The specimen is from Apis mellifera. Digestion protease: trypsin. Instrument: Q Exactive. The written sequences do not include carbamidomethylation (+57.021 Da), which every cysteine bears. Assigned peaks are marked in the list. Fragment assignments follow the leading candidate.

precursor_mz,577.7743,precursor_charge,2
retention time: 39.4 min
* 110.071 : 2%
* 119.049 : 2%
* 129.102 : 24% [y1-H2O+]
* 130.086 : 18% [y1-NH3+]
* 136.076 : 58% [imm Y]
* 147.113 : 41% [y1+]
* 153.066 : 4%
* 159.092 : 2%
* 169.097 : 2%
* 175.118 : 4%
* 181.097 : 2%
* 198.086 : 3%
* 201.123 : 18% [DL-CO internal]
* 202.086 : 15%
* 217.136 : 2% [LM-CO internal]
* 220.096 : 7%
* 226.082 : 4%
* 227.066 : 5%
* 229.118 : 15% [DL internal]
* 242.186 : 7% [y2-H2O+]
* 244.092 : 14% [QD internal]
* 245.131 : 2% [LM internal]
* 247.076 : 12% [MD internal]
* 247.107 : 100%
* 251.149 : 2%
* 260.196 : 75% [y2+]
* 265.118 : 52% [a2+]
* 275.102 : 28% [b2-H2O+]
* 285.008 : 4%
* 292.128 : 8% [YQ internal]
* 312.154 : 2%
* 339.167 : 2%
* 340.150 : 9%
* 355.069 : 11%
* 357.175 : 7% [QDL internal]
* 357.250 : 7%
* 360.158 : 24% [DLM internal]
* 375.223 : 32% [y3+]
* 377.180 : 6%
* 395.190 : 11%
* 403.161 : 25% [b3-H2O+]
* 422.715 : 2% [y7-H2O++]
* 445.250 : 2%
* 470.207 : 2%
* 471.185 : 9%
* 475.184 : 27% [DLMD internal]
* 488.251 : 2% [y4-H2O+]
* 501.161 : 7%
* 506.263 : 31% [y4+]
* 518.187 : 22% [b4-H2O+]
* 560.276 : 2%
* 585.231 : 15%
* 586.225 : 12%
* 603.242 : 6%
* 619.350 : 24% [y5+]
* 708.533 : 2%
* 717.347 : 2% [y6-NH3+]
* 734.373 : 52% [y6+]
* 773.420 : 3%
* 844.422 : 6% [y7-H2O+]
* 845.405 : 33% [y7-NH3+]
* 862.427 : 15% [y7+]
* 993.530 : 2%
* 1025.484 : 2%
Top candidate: EYQDLMDIK
Probability: 0.99
Mass error: +1.3 ppm
Backbone bonds with an ion: 7 of 8
Source protein: Lamin-C isoform X1 (LOC413222, A0A7M7IPV2)
Residues: 372-380
Measured neutral mass: 1153.534 Da
Order not shown by the fragments: E1-Y2